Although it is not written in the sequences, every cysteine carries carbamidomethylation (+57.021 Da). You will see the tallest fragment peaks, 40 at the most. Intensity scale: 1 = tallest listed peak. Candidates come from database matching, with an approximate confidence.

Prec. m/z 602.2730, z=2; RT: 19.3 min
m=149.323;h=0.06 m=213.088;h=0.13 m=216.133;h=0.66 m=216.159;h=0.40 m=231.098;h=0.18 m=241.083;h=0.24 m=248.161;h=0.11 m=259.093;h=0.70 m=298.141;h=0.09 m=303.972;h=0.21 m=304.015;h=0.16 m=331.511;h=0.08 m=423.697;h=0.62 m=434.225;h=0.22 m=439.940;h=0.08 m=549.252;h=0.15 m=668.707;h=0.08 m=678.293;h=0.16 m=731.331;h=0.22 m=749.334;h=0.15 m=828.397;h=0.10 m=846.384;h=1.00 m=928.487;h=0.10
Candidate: EEVPAEN[Deamidated]GETK
Chance of being right: 99%
Chemical formula: C49H78N12O23
Theoretical neutral mass: 1202.5303 Da
Error: +1.0 ppm
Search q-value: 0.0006
Source protein: Non-histone chromosomal protein HMG-like (hmgn1b, A0A0R4IBX9)
Residues: 59-69
Neutral mass: 1202.531 Da
Peak labels:
m=149.323;h=0.06[?] m=213.088;h=0.13[?] m=216.133;h=0.66[?] m=216.159;h=0.40[?] m=231.098;h=0.18[a2] m=241.083;h=0.24[b2-H2O] m=248.161;h=0.11[y2] m=259.093;h=0.70[b2] m=298.141;h=0.09[int. PAE] m=303.972;h=0.21[?] m=304.015;h=0.16[?] m=331.511;h=0.08[?] m=423.697;h=0.62[y8 2+] m=434.225;h=0.22[y4] m=439.940;h=0.08[?] m=549.252;h=0.15[y5] m=668.707;h=0.08[?] m=678.293;h=0.16[y6] m=731.331;h=0.22[?] m=749.334;h=0.15[y7] m=828.397;h=0.10[?] m=846.384;h=1.00[y8] m=928.487;h=0.10[?]

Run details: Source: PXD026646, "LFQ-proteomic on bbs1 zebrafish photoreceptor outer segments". Taxonomy: Danio rerio. Sample details: material: photoreceptor outer segments (retina); genotype: wild type sibling; time: adult, 5 months; extract: sucrose gradient enriched outer segments. Proteins were cut into peptides with trypsin. Acquired on Q Exactive HF with HCD.